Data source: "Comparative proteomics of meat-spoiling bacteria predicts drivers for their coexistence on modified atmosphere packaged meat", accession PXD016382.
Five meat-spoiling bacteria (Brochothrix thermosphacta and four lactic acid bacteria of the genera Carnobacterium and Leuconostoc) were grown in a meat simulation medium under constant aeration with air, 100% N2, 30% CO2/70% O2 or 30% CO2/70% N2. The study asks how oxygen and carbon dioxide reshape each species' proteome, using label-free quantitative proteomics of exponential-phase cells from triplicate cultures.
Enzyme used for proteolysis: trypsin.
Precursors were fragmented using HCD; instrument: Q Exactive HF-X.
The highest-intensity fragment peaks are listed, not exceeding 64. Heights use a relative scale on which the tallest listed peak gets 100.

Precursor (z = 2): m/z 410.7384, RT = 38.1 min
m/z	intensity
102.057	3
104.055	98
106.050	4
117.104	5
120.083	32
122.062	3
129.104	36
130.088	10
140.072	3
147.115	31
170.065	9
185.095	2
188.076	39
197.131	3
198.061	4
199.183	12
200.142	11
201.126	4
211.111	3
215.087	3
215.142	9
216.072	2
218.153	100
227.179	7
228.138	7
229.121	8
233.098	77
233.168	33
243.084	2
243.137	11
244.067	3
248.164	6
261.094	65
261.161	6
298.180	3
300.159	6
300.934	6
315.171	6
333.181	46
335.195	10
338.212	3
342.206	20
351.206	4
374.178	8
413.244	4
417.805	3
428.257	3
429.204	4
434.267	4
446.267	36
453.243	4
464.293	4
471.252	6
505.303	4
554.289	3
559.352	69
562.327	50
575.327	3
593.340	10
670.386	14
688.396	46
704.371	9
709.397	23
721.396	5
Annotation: y1-H2O at 129.104, immonium F at 120.083, y1 at 147.115, a2 at 200.142, y1-NH3 at 130.088, y5 at 593.340, y6-NH3 at 704.371, b2 at 228.138, y6 at 721.396, b4-NH3 at 453.243, y3 at 351.206, y4 at 464.293, immonium E at 102.057, y5-H2O at 575.327, b2-NH3 at 211.111
Possible sequences: {"VQELGFK": "fairly high"}
PTMs: none
Formula: C38H61N9O11
Calculated mass: 819.4491 Da
Explained intensity: 16%
Cleavages seen: 5 of 6
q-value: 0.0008
Protein: Extracellular solute-binding protein (C122C_0553, A0A9Q3XTF9)
Position in protein: 320-326
Organism: Leuconostoc gasicomitatum
Neutral mass: 819.462 Da
Residues the ladder does not order: G5-F6